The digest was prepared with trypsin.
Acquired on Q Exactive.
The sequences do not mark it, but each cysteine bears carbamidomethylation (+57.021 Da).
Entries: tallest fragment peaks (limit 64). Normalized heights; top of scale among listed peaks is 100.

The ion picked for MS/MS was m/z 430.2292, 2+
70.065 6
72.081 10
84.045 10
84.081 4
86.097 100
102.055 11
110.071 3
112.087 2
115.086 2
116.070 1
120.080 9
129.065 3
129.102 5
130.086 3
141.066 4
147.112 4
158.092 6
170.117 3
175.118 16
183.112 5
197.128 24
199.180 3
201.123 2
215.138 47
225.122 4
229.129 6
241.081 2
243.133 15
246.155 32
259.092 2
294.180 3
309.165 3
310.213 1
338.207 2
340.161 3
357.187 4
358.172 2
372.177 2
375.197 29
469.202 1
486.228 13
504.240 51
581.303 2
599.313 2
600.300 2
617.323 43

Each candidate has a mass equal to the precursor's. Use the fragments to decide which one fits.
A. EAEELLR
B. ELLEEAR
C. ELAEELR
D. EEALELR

Answer: B (ELLEEAR).

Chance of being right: 98%
Labelled peaks: y_1 at 175.118 | y_2 at 246.155 | y_3 at 375.197 | y_4 at 504.240 | y_5 at 617.323 | y_5++ at 309.165 | b_2 at 243.133 | y_1-NH3 at 158.092 | y_2-NH3 at 229.129 | y_3-H2O at 357.187 | y_3-NH3 at 358.172 | y_4-H2O at 486.228 | y_5-H2O at 599.313 | y_5-NH3 at 600.300 | b_2-H2O at 225.122 | b_3-H2O at 338.207 | a_1 at 102.055 | a_2 at 215.138 | EE-H2O internal at 241.081 | EE internal at 259.092 | LEE internal at 372.177 | imm(E-H2O) at 84.045 | imm(L/I) at 86.097 | imm(R-NH3) at 112.087